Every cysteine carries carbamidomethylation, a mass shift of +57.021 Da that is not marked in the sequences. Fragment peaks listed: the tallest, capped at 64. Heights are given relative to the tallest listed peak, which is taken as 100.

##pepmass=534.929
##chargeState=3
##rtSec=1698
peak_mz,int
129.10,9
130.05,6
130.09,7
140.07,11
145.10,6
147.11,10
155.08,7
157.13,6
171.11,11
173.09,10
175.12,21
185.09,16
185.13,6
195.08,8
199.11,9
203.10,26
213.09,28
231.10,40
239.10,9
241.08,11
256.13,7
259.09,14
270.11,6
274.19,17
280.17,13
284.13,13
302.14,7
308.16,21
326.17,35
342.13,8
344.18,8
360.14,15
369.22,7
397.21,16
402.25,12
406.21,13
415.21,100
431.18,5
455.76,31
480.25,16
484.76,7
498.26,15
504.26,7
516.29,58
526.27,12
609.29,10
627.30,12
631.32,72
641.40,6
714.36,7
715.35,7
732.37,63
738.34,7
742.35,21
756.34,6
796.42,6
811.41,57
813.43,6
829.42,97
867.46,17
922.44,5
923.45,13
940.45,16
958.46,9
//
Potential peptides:
1. ETLATQ(+0.98)EPTDNQVR, 0.99
Mods: deamidation on Q6; Molecular formula: C65H107N19O28; Bond coverage: 10 of 13; From protein: Rho GTPase-activating protein 7 (DLC1, Q96QB1); Location: 323-336; Observed mass: 1601.765 Da; Order taken from the database: E1-T2, A4-Q6
Identified fragments: {"y7": 829.42, "y5": 631.32, "y6": 732.37, "y4": 516.29, "y7-H2O": 811.41, "b2": 231.10, "b3-H2O": 326.17, "b2-H2O": 213.09, "a2": 203.10, "y1": 175.12, "y2": 274.19, "y8-H2O": 940.45, "b4-H2O": 397.21, "b5-H2O": 498.26, "int. TQ(+0.98)E": 360.14, "int. Q(+0.98)E": 259.09, "y7-H2O(2+)": 406.21, "int. ATQ(+0.98)-H2O": 284.13, "b6-H2O": 627.30, "y3": 402.25, "int. Q(+0.98)E-H2O": 241.08, "int. PT-CO": 171.11, "int. AT": 173.09, "int. PT": 199.11, "y8": 958.46, "int. TQ(+0.98)E-H2O": 342.13, "b3": 344.18, "int. AT-H2O": 155.08, "y6-H2O": 714.36, "int. ATQ(+0.98)": 302.14, "b7-H2O": 756.34, "int. LA-CO": 157.13, "int. AT-CO": 145.10, "int. LA": 185.13, "int. ATQ(+0.98)E": 431.18}

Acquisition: Biological source: Homo sapiens. Peptides were generated by digestion with trypsin. Precursor fragmentation: HCD.